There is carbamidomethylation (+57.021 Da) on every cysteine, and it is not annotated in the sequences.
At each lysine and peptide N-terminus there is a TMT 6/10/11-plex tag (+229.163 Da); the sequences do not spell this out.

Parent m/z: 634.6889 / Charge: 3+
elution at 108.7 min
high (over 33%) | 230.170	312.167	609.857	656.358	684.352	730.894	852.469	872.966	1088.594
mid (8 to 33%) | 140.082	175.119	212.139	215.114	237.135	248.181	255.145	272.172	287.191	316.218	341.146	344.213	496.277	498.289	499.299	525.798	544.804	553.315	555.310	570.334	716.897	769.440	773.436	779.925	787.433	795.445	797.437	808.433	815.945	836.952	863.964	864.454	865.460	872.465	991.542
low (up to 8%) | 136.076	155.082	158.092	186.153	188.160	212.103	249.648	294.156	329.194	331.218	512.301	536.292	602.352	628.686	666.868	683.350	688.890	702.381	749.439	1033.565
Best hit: GGPGGELPRGPQAGLGPR [secure, 99%]
Mods: only the fixed ones
Monoisotopic mass: 1901.0434 Da
Precursor error: +0.8 ppm
Bond coverage: 14 of 17
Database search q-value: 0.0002
Species: Homo sapiens
Measured neutral mass: 1901.045 Da
Order not fixed by the main ion series: P3-G4, P8-R9, P11-Q12
Ion assignments: 155.082 internal-GP, 158.092 y1-NH3, 175.119 y1, 212.103 internal-GPG, 230.170 intact tag, 255.145 y2-NH3, 272.172 y2, 287.191 b1, 312.167 y3-NH3, 316.218 a2, 329.194 y3, 341.146 internal-PGGE, 344.213 b2, 496.277 y10-NH3²⁺, 498.289 b4, 499.299 y5, 525.798 b9²⁺, 536.292 internal-PRGPQ, 544.804 y11-NH3²⁺, 553.315 y11²⁺, 555.310 b5, 570.334 y6, 609.857 y12²⁺, 628.686 precursor-H2O³⁺, 656.358 a6, 666.868 b12²⁺, 684.352 b6, 702.381 b13²⁺, 730.894 b14²⁺, 769.440 a7, 779.925 y16²⁺, 787.433 b15²⁺, 795.445 y8, 797.437 b7, 808.433 y17²⁺, 815.945 b16²⁺, 852.469 y9, 991.542 y10-NH3, 1033.565 b9-NH3, 1088.594 y11-NH3

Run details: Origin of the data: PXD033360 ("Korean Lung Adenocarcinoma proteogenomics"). The specimen is from Homo sapiens. The sample: material: lung tissue; clinical group: never-smoker lung adenocarcinoma without EGFR or ALK alteration; extract: tryptic peptides, high-pH reversed-phase fraction, global proteome; fraction: 9. The digesting enzyme was trypsin. Instrument: Q Exactive (fragmentation by HCD).